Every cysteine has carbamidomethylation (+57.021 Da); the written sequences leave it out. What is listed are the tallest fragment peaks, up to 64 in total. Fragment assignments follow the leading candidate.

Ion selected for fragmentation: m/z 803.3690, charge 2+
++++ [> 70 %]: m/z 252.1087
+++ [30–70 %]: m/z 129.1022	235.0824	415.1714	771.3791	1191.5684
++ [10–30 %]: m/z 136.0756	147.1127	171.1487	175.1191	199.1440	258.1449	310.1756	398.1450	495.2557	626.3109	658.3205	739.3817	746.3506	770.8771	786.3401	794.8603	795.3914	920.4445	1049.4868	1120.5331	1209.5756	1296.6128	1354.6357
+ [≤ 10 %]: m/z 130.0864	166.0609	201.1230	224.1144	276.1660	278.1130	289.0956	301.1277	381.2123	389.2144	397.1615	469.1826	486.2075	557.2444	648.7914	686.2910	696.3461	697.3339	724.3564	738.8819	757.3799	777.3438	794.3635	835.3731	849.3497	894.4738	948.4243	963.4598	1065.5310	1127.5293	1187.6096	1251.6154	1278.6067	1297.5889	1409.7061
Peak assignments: y1 +K = 147.1127 | y2 +Y = 310.1756 | y3 +A = 381.2123 | y4 +N = 495.2557 | y5 +Y = 658.3205 | y6 +V = 757.3799 | y7 +Y = 920.4445 | y8 +E = 1049.4868 | y9 +A = 1120.5331 | y10 +A = 1191.5684 | y11 +Y = 1354.6357 | y12++ +H = 746.3506 | b2 +NH = 252.1087 | b3 +Y = 415.1714 | b4 +A = 486.2075 | b5 +A = 557.2444 | b6 +E = 686.2910 | b7 +Y = 849.3497 | b8 +V = 948.4243 | b11++ +YNA = 648.7914 | y1-H2O = 129.1022 | y1-NH3 = 130.0864 | b2-NH3 = 235.0824 | b3-H2O = 397.1615 | b3-NH3 = 398.1450 | b4-NH3 = 469.1826 | a2 = 224.1144 | p-H2O++ = 794.3635 | p-NH3++ = 794.8603 | int YN = 278.1130 | int HY = 301.1277 | immonium Y = 136.0756
Best match: NHYAAEYVYNAYK
Chance of being right: 0.99
Mods: none
Molecular formula: C75H100N18O22
Calculated monoisotopic mass: 1604.7260 Da
Explained intensity: 62%
Cleavages seen: 12 of 12
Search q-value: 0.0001
Order not shown by the fragments: none

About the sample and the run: The enzyme used for digestion was trypsin.